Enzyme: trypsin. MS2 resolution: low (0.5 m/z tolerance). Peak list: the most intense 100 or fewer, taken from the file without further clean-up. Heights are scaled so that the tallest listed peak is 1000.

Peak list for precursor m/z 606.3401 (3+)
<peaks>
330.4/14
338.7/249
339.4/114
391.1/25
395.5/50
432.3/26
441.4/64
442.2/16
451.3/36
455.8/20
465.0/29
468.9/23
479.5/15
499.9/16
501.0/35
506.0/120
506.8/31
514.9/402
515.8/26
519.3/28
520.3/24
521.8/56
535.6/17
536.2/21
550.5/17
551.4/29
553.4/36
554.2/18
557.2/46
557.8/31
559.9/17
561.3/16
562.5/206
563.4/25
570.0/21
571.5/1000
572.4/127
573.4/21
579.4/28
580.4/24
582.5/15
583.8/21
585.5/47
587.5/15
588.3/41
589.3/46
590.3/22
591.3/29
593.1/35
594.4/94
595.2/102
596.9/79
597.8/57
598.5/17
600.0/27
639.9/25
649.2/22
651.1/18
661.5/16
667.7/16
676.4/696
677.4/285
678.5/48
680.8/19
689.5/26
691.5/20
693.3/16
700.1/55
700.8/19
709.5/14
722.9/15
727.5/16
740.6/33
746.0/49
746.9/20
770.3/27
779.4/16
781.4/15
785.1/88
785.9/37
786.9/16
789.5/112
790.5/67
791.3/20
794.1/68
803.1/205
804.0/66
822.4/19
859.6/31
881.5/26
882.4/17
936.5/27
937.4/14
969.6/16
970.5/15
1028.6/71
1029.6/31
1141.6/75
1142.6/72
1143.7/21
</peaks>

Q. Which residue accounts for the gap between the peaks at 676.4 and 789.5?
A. The gap equals 113.1 and corresponds to leucine or isoleucine (L/I), which has a residue mass of 113.1.

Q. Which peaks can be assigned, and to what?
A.
y(5)^2 338.7
y(3) 451.3
y(7)^2 468.9
b(9)^2 514.9
b(10)-H2O^2 562.5
b(10)^2 571.5
y(4) 579.4
y(5) 676.4
y(5) M+1 677.4
y(11)^2 689.5
y(6) 789.5
y(6) M+1 790.5
y(13)^2 803.1
y(14)^2 859.6
b(8) 881.5
b(8) M+1 882.4
y(7) 936.5
y(7) M+1 937.4
b(9) 1028.6
b(9) M+1 1029.6
b(10) 1141.6

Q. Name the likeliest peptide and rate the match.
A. VLARPDQTFLPQIYR
Assignment confidence: 99%
Lower-ranked matches: none in contention

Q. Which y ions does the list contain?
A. y3, y4, y5, y6, y7, y11, y13 and y14.